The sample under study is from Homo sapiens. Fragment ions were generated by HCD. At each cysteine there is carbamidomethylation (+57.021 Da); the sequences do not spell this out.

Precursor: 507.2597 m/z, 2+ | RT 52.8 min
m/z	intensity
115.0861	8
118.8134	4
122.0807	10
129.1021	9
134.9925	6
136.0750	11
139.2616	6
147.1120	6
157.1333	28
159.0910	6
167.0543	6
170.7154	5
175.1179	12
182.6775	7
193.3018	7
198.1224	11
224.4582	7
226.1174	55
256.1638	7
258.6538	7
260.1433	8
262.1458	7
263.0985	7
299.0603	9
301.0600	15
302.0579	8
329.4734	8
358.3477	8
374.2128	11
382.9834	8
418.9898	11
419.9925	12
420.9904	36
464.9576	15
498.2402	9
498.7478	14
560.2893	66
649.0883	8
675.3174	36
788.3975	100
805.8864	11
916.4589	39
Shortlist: {"PQLDWQAR": "99%"}
Chemical formula: C45H68N14O13 | Source protein: Transport and Golgi organization protein 2 homolog (TANGO2, Q6ICL3) | Species: Homo sapiens | Precursor neutral mass: 1012.505 Da
Ions assigned:
115.0861	8	n/a
118.8134	4	n/a
122.0807	10	n/a
129.1021	9	n/a
134.9925	6	n/a
136.0750	11	n/a
139.2616	6	n/a
147.1120	6	n/a
157.1333	28	n/a
159.0910	6	Imm-W
167.0543	6	n/a
170.7154	5	n/a
175.1179	12	y(1)
182.6775	7	n/a
193.3018	7	n/a
198.1224	11	a(2)
224.4582	7	n/a
226.1174	55	b(2)
256.1638	7	n/a
258.6538	7	n/a
260.1433	8	n/a
262.1458	7	n/a
263.0985	7	n/a
299.0603	9	n/a
301.0600	15	n/a
302.0579	8	n/a
329.4734	8	n/a
358.3477	8	n/a
374.2128	11	y(3)
382.9834	8	n/a
418.9898	11	n/a
419.9925	12	n/a
420.9904	36	n/a
464.9576	15	n/a
498.2402	9	n/a
498.7478	14	parent-NH3++
560.2893	66	y(4)
649.0883	8	n/a
675.3174	36	y(5)
788.3975	100	y(6)
805.8864	11	n/a
916.4589	39	y(7)